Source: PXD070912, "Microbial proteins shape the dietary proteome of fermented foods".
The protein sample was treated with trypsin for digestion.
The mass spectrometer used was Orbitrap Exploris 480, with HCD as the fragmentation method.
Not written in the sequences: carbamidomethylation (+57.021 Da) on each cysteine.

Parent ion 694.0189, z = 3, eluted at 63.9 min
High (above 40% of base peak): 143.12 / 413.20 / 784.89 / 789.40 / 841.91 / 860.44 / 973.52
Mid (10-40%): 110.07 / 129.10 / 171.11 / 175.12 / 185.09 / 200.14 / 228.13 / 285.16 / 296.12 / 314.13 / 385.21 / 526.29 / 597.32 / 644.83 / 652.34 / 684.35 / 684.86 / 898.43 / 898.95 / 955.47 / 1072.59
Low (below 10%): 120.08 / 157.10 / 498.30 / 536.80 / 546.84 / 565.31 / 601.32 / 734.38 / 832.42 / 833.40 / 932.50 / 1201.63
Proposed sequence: GINLNPCEHIMEKIQAGR
Assignment confidence: 90%
Next best: -
Monoisotopic mass: 2079.0354 Da | Mass error: -0.2 ppm | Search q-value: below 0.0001
What each peak is:
175.12  y1
932.50  y8
784.89  y13^2
841.91  y14^2
955.47  y16^2
171.11  b2
285.16  b3
833.40  y14-NH3^2
143.12  a2
110.07  imm. H